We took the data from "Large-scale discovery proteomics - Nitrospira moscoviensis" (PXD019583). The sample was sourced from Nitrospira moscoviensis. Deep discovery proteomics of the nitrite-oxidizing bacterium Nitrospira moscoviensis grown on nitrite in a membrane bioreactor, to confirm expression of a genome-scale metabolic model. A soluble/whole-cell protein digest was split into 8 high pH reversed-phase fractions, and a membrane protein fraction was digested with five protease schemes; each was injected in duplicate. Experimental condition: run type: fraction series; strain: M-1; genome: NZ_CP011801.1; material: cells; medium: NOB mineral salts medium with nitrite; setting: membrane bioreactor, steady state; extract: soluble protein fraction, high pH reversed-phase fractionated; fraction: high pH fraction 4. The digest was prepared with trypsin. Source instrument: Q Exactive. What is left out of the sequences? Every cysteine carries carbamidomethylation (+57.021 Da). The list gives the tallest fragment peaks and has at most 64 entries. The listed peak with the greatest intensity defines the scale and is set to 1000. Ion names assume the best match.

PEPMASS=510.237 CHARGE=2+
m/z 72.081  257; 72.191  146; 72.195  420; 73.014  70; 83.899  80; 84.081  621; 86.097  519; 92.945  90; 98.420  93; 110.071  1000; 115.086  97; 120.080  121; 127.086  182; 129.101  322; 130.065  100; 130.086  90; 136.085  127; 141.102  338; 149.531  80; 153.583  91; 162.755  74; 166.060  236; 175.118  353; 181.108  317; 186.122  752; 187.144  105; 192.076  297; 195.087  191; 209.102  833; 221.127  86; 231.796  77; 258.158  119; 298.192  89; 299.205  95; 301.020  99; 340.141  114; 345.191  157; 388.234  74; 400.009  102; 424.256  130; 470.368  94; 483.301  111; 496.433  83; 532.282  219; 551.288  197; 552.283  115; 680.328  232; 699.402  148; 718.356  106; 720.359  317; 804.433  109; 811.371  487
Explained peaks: 175.118 -> y1 | 551.288 -> y5 | 680.328 -> y6 | 811.371 -> y7 | 209.102 -> b2 | 340.141 -> b3 | 181.108 -> a2 | 110.071 -> immonium H | 120.080 -> immonium F
What it could be: {"AHMEAFSAR": "99%"}
Mods: none
Formula: C43H66N14O13S
Monoisotopic mass: 1018.4654 Da
Source protein: Putative Cytochrome c-type protein (NITMOv2_3674, A0A0K2GGJ9)